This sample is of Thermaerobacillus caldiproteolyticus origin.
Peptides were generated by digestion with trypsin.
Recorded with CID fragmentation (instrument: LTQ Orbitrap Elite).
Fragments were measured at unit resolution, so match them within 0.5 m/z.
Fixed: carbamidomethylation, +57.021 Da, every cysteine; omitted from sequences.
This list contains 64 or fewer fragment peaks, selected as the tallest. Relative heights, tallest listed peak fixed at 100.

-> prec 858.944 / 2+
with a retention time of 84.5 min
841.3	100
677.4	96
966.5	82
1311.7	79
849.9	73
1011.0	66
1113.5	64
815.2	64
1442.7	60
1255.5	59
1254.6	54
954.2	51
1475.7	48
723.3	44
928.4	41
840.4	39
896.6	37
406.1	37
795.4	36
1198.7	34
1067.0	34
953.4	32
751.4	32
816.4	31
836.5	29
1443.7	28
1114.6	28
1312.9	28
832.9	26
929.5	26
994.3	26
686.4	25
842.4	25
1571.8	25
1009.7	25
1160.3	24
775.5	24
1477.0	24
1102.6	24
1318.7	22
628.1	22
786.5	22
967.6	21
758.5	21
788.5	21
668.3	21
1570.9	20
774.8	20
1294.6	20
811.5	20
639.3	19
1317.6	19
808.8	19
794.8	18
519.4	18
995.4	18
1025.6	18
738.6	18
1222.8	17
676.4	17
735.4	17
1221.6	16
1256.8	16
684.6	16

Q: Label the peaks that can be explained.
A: 406.1 is y3 | 519.4 is y4 | 723.3 is y6 | 966.5 is y9 | 1113.5 is y10 | 1317.6 is y12 | 1475.7 is y14 | 738.6 is y14++ | 795.4 is y15++ | 751.4 is b7 | 1198.7 is b12 | 1311.7 is b13 | 1442.7 is b14 | 1570.9 is b15 | 1571.8 is y15-NH3 | 1294.6 is b13-NH3 | 849.9 is prec-H2O++ | 967.6 is y9 isotope | 1114.6 is y10 isotope | 1312.9 is b13 isotope | 1443.7 is b14 isotope

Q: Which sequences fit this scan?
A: KLGTGFFGGEGFIMQK
Confidence in the match: high
Close rivals: none close

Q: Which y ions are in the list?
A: y3, y4, y6, y9, y10, y12, y14 and y15.